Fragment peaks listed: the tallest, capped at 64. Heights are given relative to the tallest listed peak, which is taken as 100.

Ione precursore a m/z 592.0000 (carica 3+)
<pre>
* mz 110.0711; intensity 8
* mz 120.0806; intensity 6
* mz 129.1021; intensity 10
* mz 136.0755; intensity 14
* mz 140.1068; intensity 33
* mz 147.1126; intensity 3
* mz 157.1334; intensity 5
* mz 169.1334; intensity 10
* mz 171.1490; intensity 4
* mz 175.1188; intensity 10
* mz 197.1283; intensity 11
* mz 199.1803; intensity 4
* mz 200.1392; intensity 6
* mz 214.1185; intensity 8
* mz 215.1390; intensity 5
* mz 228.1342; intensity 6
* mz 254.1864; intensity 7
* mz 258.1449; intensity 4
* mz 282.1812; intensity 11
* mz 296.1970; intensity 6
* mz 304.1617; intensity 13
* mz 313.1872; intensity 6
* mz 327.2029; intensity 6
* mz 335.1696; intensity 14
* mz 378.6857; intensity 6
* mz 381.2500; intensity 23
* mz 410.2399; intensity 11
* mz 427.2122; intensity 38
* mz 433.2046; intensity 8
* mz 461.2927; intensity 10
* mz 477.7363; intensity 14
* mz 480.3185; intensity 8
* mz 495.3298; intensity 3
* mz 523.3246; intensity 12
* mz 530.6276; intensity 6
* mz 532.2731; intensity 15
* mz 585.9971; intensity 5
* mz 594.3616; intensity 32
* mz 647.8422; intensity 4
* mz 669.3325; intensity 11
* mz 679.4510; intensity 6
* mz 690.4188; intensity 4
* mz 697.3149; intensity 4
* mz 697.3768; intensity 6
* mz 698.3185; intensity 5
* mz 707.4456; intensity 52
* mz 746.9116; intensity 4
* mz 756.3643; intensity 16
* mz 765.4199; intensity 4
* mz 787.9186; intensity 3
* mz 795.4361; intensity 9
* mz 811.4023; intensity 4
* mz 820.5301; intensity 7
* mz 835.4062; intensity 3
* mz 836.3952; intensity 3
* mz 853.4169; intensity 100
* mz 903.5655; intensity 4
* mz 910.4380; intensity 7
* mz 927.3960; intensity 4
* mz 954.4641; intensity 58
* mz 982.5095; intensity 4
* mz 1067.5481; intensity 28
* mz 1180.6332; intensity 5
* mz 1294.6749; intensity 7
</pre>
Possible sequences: {"[+56.0262]-KPVVNIITPSHVEER": "75%", "K[+56.0262]PVVNIITPSHVEER": "15%"}
These differ only in where the modification sits.
Organism: Homo sapiens | Measured neutral mass: 1772.978 Da
Peak assignments, taking the likeliest candidate: 175.1188 y1 +R, 304.1617 y2 +E, 433.2046 y3 +E, 532.2731 y4 +V, 669.3325 y5 +H, 335.1696 y5++, 756.3643 y6 +S, 378.6857 y6++, 853.4169 y7 +P, 427.2122 y7++, 954.4641 y8 +T, 477.7363 y8++, 1067.5481 y9 +I, 1180.6332 y10 +I, 1294.6749 y11 +N, 647.8422 y11++, 697.3768 y12++ +V, 746.9116 y13++ +V, 795.4361 y14++ +P, 530.6276 y14+++, 282.1812 b2 +[+56.0262]-KP, 381.2500 b3 +V, 480.3185 b4 +V, 594.3616 b5 +N, 707.4456 b6 +I, 820.5301 b7 +I, 461.2927 b8++ +T, 835.4062 y7-H2O, 836.3952 y7-NH3, 690.4188 b6-NH3, 903.5655 b8-H2O, 157.1334 a1, 254.1864 a2, 679.4510 a6, 585.9971 p-H2O+++, 169.1334 internal PV-CO, 197.1283 internal PV, 200.1392 internal NI-CO, 214.1185 internal VN, 215.1390 internal IT, 228.1342 internal NI, 296.1970 internal PVV, 313.1872 internal VVN, 327.2029 internal VNI, 410.2399 internal PVVN, 523.3246 internal PVVNI, 110.0711 immonium H

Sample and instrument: Species listed for the study: Escherichia coli and Homo sapiens. The sample: strain: A549; material: cells; treatment: no fixation; dose: 1 mM labeling reagent; time: 30 min labeling; medium: Ham's F-12K with 10% FBS. The protease used was trypsin. The spectra come from Orbitrap Eclipse, and fragmentation was by HCD.